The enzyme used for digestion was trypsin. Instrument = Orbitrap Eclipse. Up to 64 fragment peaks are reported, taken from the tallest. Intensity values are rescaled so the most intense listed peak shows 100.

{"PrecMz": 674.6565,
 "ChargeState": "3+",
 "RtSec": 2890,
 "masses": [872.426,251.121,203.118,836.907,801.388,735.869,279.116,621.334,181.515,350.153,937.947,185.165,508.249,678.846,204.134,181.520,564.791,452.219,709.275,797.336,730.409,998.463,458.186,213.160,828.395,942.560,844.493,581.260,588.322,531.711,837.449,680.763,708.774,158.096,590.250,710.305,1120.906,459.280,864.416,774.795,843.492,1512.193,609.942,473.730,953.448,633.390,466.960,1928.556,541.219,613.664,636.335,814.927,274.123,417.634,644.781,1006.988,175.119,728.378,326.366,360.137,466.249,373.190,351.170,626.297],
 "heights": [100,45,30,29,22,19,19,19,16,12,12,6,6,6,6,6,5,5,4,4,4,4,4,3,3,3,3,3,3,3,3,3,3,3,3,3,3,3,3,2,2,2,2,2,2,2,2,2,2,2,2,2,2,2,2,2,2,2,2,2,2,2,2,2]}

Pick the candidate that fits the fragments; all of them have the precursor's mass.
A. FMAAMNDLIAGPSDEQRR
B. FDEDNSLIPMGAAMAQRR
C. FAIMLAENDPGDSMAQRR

Answer: A, FMAAMNDLIAGPSDEQRR. Per candidate, the matched b and y ions number 14 for A, 3 for B and 3 for C.

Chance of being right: 99%
Labelled peaks:
mz,ion
175.119,y1
459.280,y3
588.322,y4
508.249,y9 2+
564.791,y10 2+
621.334,y11 2+
678.846,y12 2+
735.869,y13 2+
801.388,y14 2+
836.907,y15 2+
872.426,y16 2+
937.947,y17 2+
279.116,b2
350.153,b3
998.463,y9-NH3
828.395,y15-NH3 2+
251.121,a2
274.123,internal MAA